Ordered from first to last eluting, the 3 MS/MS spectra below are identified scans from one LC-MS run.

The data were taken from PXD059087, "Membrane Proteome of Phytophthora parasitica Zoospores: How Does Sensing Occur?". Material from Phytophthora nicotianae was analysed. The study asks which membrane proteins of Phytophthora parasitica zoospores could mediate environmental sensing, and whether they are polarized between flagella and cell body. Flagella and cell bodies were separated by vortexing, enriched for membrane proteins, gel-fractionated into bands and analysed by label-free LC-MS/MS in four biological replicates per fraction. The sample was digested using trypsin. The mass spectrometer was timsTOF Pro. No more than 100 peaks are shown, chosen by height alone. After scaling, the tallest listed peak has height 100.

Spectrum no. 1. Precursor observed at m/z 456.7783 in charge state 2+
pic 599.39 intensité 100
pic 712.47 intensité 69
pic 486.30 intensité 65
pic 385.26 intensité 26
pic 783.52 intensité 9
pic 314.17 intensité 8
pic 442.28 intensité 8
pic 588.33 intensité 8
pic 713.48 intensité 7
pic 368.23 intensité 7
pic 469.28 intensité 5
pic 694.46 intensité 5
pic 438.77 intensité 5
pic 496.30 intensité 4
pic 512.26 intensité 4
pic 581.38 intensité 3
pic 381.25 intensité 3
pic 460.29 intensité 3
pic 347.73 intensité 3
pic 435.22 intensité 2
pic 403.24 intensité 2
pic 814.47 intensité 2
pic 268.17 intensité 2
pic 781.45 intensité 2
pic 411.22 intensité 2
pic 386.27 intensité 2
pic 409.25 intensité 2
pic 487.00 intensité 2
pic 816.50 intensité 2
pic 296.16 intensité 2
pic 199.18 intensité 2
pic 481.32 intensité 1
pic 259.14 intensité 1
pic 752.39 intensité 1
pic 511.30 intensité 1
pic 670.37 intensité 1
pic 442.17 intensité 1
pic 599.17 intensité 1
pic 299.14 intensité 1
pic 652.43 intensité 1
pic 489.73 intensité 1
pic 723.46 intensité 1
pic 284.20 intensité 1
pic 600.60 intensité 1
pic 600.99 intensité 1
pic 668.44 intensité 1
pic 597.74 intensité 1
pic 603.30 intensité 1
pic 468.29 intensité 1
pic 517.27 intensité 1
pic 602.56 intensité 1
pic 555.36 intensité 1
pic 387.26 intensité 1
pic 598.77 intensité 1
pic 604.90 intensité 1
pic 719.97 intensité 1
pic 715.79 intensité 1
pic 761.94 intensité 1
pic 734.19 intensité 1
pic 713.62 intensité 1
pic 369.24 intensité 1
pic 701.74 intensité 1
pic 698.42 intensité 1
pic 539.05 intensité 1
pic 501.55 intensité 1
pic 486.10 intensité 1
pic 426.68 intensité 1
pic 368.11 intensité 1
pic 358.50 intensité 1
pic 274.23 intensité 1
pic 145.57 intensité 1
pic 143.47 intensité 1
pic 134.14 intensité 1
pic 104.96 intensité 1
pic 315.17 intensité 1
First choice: EALLTPLR (confidence 0.99)
Annotation: 385.26 y3, 486.30 y4, 599.39 y5, 712.47 y6, 783.52 y7, 314.17 b3, 368.23 y3-NH3, 468.29 y4-H2O, 469.28 y4-NH3, 581.38 y5-H2O, 694.46 y6-H2O, 347.73 y6-H2O^2, 296.16 b3-H2O, 409.25 b4-H2O, 315.17 b3+i, 369.24 y3-NH3+i, 713.48 y6+i

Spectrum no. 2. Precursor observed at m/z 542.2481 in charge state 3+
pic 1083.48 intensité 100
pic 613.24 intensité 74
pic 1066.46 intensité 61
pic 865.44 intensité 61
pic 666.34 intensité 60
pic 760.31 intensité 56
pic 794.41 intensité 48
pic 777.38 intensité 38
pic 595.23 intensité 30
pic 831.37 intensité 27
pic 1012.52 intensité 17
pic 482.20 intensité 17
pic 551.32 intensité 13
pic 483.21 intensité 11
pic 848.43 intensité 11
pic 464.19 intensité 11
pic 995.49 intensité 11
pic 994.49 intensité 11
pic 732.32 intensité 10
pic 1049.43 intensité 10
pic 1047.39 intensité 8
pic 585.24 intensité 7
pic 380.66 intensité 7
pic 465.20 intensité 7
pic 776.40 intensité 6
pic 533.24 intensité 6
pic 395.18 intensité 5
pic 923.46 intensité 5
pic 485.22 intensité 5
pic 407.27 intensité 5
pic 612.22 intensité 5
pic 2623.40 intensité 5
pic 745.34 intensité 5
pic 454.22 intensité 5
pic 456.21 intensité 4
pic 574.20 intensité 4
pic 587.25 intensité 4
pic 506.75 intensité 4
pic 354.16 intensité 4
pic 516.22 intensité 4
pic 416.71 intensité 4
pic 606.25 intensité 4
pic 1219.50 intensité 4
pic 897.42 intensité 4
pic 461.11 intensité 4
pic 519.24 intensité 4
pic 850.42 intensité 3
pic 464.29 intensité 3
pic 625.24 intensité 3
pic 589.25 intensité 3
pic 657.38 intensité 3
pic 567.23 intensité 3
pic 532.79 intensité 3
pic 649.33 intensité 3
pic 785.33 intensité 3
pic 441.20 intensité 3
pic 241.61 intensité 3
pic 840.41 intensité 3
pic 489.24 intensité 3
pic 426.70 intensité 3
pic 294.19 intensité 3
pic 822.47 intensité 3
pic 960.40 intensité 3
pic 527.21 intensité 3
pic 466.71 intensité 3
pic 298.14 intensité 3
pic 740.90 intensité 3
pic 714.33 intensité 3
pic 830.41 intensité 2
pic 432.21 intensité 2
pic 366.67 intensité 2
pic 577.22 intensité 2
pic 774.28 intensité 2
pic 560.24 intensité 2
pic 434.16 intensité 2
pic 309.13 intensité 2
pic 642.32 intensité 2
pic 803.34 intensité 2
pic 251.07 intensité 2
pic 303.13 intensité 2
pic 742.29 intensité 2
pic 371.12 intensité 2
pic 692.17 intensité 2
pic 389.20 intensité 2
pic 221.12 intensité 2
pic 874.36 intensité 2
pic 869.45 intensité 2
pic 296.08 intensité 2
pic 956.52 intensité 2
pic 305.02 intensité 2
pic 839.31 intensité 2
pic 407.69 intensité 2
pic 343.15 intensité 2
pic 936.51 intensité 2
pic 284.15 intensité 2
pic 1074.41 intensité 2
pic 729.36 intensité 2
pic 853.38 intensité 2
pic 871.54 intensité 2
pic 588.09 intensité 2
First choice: HGEASMFAQDSGIFK (confidence 0.99)
Annotation: 407.27 y3, 464.29 y4, 551.32 y5, 666.34 y6, 794.41 y7, 865.44 y8, 1012.52 y9, 506.75 y9^2, 482.20 b5, 613.24 b6, 760.31 b7, 380.66 b7^2, 649.33 y6-NH3, 776.40 y7-H2O, 777.38 y7-NH3, 848.43 y8-NH3, 994.49 y9-H2O, 995.49 y9-NH3, 642.32 y12-H2O^2, 464.19 b5-H2O, 595.23 b6-H2O, 742.29 b7-H2O, 585.24 a6, 732.32 a7, 483.21 b5+i

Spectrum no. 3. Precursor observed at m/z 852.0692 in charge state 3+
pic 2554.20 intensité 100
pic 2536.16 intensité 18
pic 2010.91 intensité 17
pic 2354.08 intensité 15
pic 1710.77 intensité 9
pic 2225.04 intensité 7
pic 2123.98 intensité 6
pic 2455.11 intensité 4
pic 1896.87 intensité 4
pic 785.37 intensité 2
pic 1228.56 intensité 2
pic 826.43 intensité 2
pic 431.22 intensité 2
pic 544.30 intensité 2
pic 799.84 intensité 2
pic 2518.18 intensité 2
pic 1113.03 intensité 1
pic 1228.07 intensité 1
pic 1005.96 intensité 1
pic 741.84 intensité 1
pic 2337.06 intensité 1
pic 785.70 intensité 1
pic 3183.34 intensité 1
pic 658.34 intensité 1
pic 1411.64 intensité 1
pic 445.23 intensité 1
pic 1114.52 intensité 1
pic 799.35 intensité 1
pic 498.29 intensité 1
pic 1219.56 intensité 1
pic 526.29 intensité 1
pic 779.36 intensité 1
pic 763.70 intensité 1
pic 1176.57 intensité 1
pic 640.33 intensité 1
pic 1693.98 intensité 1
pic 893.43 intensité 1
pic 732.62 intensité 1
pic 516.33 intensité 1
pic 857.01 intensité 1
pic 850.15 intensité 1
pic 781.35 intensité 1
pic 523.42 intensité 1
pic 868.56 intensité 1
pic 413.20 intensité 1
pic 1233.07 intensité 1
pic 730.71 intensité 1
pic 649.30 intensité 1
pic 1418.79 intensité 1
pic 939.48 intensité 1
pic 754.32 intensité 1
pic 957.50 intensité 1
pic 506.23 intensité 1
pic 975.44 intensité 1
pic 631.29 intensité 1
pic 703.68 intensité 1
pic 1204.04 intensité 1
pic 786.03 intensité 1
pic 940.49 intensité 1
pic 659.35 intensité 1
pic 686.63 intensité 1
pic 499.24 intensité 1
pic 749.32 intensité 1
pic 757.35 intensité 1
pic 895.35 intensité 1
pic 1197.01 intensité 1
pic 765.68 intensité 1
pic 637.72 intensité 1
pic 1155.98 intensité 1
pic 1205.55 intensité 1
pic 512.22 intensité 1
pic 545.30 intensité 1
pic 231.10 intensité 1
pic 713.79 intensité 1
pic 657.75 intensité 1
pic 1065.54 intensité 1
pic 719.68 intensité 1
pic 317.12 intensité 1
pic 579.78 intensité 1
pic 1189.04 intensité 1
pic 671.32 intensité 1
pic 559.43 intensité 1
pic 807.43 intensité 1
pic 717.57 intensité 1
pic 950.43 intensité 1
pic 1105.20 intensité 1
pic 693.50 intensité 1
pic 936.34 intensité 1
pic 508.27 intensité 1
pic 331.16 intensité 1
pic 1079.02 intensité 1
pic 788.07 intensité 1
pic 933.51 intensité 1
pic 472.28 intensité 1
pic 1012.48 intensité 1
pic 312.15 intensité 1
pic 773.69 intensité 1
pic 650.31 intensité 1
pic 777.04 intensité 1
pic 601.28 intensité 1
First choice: VTETINWLDANQSAEKEEYEGK (confidence 0.90)
Annotation: 754.32 y6, 649.30 y11^2, 1411.64 y12, 741.84 y13^2, 799.35 y14^2, 1710.77 y15, 1896.87 y16, 2010.91 y17, 1005.96 y17^2, 2225.04 y19, 1113.03 y19^2, 2354.08 y20, 785.37 y20^3, 2455.11 y21, 1228.07 y21^2, 544.30 b5, 658.34 b6, 957.50 b8, 2337.06 y20-NH3, 1219.56 y21-NH3^2, 413.20 b4-H2O, 526.29 b5-H2O, 640.33 b6-H2O, 2554.20 parent, 445.23 int. TETI, 545.30 b5+i, 659.35 b6+i, 785.70 y20^3+i, 786.03 y20^3+2i, 1228.56 y21^2+i